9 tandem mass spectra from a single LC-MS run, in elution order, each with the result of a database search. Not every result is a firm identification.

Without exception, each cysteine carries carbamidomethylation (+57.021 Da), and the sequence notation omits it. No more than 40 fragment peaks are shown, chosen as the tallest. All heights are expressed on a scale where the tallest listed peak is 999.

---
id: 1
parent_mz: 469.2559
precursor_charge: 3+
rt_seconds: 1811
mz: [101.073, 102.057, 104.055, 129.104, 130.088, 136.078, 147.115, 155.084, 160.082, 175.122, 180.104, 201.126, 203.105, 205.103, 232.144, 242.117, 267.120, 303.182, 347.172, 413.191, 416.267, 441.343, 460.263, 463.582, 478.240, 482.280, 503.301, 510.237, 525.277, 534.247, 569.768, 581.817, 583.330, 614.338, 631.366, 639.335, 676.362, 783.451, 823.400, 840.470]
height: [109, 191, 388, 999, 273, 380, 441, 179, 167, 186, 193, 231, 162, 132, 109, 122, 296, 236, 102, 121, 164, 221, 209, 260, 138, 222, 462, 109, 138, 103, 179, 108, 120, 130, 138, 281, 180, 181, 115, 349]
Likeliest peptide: KDISKENIEAMK, probability 90%
Error: +12.5 ppm | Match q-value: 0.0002 | Order not fixed by the main ion series: S4-I8, E9-M11
Fragment ions: 147.115 is y1, 478.240 is y4, 525.277 is y9(2+), 581.817 is y10(2+), 639.335 is y11(2+), 129.104 is y1-H2O, 130.088 is y1-NH3, 463.582 is precursor-NH3(3+), 102.057 is immonium E, 104.055 is immonium M

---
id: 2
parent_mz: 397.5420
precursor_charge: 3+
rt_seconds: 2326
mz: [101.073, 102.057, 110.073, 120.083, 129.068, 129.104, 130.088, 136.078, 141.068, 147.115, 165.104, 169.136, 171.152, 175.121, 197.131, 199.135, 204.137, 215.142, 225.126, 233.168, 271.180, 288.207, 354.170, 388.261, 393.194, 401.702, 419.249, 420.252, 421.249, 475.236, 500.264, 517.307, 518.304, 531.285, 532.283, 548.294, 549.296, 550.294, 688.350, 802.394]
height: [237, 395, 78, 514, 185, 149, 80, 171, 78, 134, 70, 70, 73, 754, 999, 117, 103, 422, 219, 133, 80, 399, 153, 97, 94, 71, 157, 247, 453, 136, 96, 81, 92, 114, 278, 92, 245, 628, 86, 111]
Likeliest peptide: GALFNGHEFAK, probability 99%
Error: +13.6 ppm | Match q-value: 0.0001 | Source protein: UDP-N-acetylmuramoyl-L-alanyl-D-glutamate--2,6-diaminopimelate ligase (murE, A0A7Z8CWH6) | Protein positions: 46-56 | Species: Carnobacterium divergens | Order not fixed by the main ion series: G1-A2, G6-A10
Fragment ions: 147.115 is y1, 688.350 is y6, 802.394 is y7, 401.702 is y7(2+), 475.236 is y8(2+), 129.068 is b2, 129.104 is y1-H2O, 130.088 is y1-NH3, 101.073 is a2, 102.057 is immonium E, 110.073 is immonium H, 120.083 is immonium F

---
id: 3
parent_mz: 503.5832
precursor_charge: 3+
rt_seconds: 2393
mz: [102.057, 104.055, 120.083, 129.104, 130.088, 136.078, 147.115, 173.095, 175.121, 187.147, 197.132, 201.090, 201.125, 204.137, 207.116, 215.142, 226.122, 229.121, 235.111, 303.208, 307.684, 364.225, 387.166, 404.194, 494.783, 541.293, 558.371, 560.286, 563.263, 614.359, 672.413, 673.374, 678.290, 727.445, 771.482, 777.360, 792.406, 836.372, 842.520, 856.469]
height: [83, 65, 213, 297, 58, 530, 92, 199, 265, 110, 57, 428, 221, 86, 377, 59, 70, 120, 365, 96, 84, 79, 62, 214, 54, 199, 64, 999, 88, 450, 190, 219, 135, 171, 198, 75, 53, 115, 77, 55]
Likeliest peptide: MKNFDEALGVNDR, probability 90%
Error: +12.5 ppm | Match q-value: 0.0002 | Source protein: Bifunctional protein GlmU (glmU, A0AAW8R9D3) | Protein positions: 218-230 | Species: Carnobacterium divergens | Order not fixed by the main ion series: M1-A7, G9-V10, N11-D12
Fragment ions: 175.121 is y1, 404.194 is y3, 560.286 is y5, 673.374 is y6, 836.372 is b7, 387.166 is y3-NH3, 102.057 is immonium E, 104.055 is immonium M, 120.083 is immonium F
Probable co-eluting peptide: YAVNAAIVGK [z=2] - 147.115 is y1, 204.137 is y2, 235.111 is b2, 303.208 is y3, 558.371 is y6, 672.413 is y7, 771.482 is y8, 842.520 is y9

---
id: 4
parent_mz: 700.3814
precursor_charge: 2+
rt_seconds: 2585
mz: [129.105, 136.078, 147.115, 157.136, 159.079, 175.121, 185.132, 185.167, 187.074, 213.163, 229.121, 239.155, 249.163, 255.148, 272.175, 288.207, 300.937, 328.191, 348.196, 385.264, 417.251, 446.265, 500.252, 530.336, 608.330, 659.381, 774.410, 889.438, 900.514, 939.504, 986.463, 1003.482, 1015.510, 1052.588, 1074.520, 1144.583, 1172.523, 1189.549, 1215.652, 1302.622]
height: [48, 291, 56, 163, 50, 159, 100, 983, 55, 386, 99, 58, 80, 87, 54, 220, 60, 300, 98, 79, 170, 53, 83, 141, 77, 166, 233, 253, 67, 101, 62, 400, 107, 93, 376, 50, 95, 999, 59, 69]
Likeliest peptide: VREDIICELPR, probability 90%
Error: +13.8 ppm | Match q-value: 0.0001 | Source protein: Ribosomal RNA small subunit methyltransferase G (rsmG, A0A2R8A419) | Protein positions: 196-206 | Species: Carnobacterium divergens | Order not fixed by the main ion series: V1-R2, E3-D4, I5-E8
Fragment ions: 175.121 is y1, 272.175 is y2, 385.264 is y3, 900.514 is y7, 1144.583 is y9, 500.252 is b4, 1015.510 is b8, 255.148 is y2-NH3, 239.155 is b2-NH3
Probable co-eluting peptide: VLDANDDEIELR [z=2] - 213.163 is b2, 288.207 is y2, 328.191 is b3, 417.251 is y3, 530.336 is y4, 659.381 is y5, 774.410 is y6, 889.438 is y7, 1003.482 is y8, 1074.520 is y9, 1189.549 is y10

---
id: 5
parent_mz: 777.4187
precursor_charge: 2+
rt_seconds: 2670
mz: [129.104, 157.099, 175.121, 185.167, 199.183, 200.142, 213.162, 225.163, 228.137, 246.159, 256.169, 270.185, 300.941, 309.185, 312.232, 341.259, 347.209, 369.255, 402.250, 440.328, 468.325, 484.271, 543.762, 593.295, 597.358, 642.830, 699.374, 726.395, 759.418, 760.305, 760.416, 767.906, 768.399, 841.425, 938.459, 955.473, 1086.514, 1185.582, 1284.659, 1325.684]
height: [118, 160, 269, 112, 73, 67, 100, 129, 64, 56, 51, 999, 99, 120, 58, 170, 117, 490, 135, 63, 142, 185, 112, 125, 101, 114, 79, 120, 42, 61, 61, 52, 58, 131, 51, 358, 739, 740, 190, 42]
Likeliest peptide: GVLVVMNDEIHTAR, probability 99%
Error: +12.7 ppm | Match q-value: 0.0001 | Order not fixed by the main ion series: G1-V2
Fragment ions: 175.121 is y1, 246.159 is y2, 347.209 is y3, 484.271 is y4, 597.358 is y5, 726.395 is y6, 841.425 is y7, 955.473 is y8, 1086.514 is y9, 543.762 is y9(2+), 1185.582 is y10, 593.295 is y10(2+), 1284.659 is y11, 642.830 is y11(2+), 699.374 is y12(2+), 157.099 is b2, 270.185 is b3, 369.255 is b4, 468.325 is b5, 129.104 is a2, 341.259 is a4, 440.328 is a5, 185.167 is int(VL-CO), 213.162 is int(VL), 312.232 is int(VLV)

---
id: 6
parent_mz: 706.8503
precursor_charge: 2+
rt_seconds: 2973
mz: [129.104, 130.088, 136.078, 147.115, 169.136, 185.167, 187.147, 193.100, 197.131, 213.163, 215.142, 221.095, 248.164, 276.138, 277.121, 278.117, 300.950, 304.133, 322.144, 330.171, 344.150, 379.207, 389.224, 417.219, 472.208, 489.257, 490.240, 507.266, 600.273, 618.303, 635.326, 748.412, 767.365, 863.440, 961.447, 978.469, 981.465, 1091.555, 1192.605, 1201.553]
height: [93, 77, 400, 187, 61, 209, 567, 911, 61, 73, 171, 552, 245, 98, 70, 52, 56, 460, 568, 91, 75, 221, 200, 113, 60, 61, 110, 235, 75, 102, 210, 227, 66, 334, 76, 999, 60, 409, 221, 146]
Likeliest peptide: GYTLDDLQQMTK, probability 99%
Error: +14.7 ppm | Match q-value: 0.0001 | Order not fixed by the main ion series: G1-Y2
Fragment ions: 147.115 is y1, 248.164 is y2, 379.207 is y3, 507.266 is y4, 635.326 is y5, 748.412 is y6, 863.440 is y7, 978.469 is y8, 1091.555 is y9, 1192.605 is y10, 221.095 is b2, 322.144 is b3, 129.104 is y1-H2O, 130.088 is y1-NH3, 489.257 is y4-H2O, 490.240 is y4-NH3, 618.303 is y5-NH3, 961.447 is y8-NH3, 304.133 is b3-H2O, 417.219 is b4-H2O, 193.100 is a2, 187.147 is int(TL-CO), 197.131 is int(TL-H2O), 215.142 is int(TL), 330.171 is int(TLD), 344.150 is int(LDD), 472.208 is int(DDLQ), 136.078 is immonium Y

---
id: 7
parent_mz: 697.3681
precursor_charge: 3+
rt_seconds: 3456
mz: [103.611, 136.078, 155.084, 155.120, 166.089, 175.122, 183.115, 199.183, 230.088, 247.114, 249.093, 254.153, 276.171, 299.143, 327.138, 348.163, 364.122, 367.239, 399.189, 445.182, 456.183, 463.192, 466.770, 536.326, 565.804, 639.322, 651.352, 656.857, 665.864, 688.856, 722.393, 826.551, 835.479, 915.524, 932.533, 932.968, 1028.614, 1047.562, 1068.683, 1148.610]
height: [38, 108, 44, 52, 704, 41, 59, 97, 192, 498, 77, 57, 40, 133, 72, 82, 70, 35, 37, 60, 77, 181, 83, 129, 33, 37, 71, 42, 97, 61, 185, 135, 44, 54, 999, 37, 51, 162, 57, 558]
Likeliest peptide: ILNNEEHALENYLNYLK, probability 60%; anything else, probability 40%
Fragment ions: 639.322 is b11(2+), 199.183 is a2, 136.078 is immonium Y

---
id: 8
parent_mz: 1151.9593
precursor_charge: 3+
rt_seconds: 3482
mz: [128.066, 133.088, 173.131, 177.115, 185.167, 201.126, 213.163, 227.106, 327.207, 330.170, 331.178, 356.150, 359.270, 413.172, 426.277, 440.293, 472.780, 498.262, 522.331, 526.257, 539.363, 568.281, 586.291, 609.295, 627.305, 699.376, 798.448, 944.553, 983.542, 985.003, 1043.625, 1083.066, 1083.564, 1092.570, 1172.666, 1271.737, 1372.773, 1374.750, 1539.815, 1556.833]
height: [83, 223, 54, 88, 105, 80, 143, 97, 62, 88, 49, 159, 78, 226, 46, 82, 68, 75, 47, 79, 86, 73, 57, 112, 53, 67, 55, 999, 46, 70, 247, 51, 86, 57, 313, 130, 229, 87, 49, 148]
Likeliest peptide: LVLNVGYSHPVEFTPEEGITVEVPSNTSVIVK, probability 90%
Error: +13.9 ppm | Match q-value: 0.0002 | Source protein: Large ribosomal subunit protein uL6 (rplF, A0A2R7ZUG4) | Protein positions: 103-134 | Species: Carnobacterium divergens | Order not fixed by the main ion series: L1-V2, L3-N4, G6-H9, P10-T14, P15-G18, I19-T20, P24-V29, I30-K32
Fragment ions: 359.270 is y3, 944.553 is y9, 472.780 is y9(2+), 1043.625 is y10, 1172.666 is y11, 1271.737 is y12, 213.163 is b2, 440.293 is b4, 539.363 is b5, 983.542 is b9, 1556.833 is b14, 985.003 is b18(2+), 522.331 is b5-NH3, 1539.815 is b14-NH3, 1083.066 is b20-H2O(2+), 1083.564 is b20-NH3(2+), 185.167 is a2, 173.131 is int(TV-CO), 201.126 is int(TV), 227.106 is int(PE), 327.207 is int(VLN), 330.170 is int(TVE), 356.150 is int(PEE), 413.172 is int(PEEG), 426.277 is int(VLNV), 526.257 is int(PEEGI), 586.291 is int(PSNTSV), 627.305 is int(PEEGIT)

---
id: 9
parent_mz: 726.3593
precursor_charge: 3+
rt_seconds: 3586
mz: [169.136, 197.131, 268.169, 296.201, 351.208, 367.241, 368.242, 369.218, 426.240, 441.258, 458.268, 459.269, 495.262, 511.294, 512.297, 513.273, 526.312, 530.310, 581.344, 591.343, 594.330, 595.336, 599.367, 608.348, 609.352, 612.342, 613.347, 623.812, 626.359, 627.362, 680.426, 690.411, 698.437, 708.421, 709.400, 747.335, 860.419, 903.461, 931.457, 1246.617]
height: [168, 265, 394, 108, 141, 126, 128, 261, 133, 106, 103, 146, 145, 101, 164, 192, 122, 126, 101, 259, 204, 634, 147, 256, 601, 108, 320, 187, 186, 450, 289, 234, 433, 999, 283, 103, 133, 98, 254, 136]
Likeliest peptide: DRMWGTLAPEEFYYSIAK, probability 60%; anything else, probability 40%
Fragment ions: 1246.617 is y10, 623.812 is y10(2+), 747.335 is b6, 860.419 is b7, 931.457 is b8, 903.461 is a8

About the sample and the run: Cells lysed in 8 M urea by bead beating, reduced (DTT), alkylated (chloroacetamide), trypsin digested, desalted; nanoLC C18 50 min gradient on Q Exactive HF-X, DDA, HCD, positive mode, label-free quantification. Conditions of this sample: material: bacterial cells; medium: meat simulation medium; time: exponential growth phase. Proteolysis: trypsin. The fragmentation method was HCD, and the measurements were made on Q Exactive HF-X.